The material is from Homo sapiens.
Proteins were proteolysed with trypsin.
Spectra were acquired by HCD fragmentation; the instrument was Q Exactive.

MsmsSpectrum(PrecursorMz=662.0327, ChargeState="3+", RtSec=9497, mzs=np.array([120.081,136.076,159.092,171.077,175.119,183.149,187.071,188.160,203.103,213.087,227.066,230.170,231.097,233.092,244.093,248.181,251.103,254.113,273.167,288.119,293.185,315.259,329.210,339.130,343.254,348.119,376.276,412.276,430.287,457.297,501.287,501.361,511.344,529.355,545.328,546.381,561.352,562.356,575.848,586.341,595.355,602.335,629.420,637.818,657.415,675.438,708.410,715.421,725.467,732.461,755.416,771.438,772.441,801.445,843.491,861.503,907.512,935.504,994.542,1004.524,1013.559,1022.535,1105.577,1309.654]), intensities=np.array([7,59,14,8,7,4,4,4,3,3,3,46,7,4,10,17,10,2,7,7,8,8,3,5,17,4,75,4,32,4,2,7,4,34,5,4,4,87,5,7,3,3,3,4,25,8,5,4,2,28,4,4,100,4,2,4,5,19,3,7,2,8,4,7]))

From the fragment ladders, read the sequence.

The 3+ precursor ion, m/z 662.0327, has neutral mass 1983.076 Da.

We read the y series from the C-terminus, starting from water plus a proton (19.018):
y1 376.276: +357.258 = K(+229.16)
y2 562.356: +186.080 = W
y3 675.438: +113.082 = L/I
y4 732.461: +57.023 = G
y5 861.503: +129.042 = E
Step from the final y ion to the whole peptide (MH+): 1122.58 = a gap that this step does not resolve

From a start of one proton (1.007), the b ions read from the N-terminal end:
b1 343.254: +342.247 = L/I with the terminal +229.16
b2 430.287: +87.033 = S
b3 529.355: +99.068 = V
b4 657.415: +128.060 = Q
b5 772.441: +115.026 = D
b6 935.504: +163.063 = Y
b7 1022.535: +87.031 = S
b? 1309.654: +287.119 = a mass that would fit T + W
From the end of the b ladder to the whole peptide (MH+, less water): 656.42 = a gap that this step does not resolve

Given the precursor mass, the b ion at 1022.535 and the y ion at 861.503 break bonds that are 101.05 apart: T

Peptide: [+229.1629]-LSVQDYSTEGLWK[+229.1629] | calculated mass: 1983.072 Da. Caveat: nothing in these steps tells L from I.

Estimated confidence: 99%
Marked peaks:
136.076	imm(Y)
159.092	imm(W)
187.071	internal EG
203.103	internal TE-CO
213.087	internal TE-H2O
230.170	cleaved tag
231.097	internal TE
233.092	internal YS-H2O
244.093	internal QD
251.103	internal YS
273.167	y2-NH3++
288.119	internal TEG
315.259	a1+
343.254	b1+
376.276	y1+
412.276	b2-H2O+
430.287	b2+
501.361	a3+
511.344	b3-H2O+
529.355	b3+
545.328	y2-NH3+
562.356	y2+
629.420	a4+
657.415	b4+
675.438	y3+
732.461	y4+
755.416	b5-NH3+
772.441	b5+
843.491	y5-H2O+
861.503	y5+
907.512	a6+
935.504	b6+
994.542	a7+
1004.524	b7-H2O+
1022.535	b7+
1105.577	b8-H2O+
1309.654	b10+